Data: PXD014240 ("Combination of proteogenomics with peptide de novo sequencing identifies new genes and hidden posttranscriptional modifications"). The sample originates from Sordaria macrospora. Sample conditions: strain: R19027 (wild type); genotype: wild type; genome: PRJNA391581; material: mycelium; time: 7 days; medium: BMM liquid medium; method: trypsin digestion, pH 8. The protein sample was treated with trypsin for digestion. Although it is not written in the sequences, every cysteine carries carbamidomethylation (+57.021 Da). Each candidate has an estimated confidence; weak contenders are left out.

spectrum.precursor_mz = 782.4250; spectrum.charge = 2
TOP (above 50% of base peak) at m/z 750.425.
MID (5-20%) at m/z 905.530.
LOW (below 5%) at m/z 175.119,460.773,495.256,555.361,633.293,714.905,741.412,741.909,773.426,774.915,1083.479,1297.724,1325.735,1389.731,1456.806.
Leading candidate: [Gln->pyro-Glu]-QVLNGM[Oxidation]PNRPAVLR (60%); else other (40%)
Precursor neutral mass: 1562.835 Da
Identified fragments: y1 = 175.119, y5 = 555.361, b5 = 495.256, b13 = 1389.731, y8-NH3 = 905.530, b13-CH4SO = 1325.735, precursor-CH4SO++ = 750.425, precursor-H2O++ = 773.426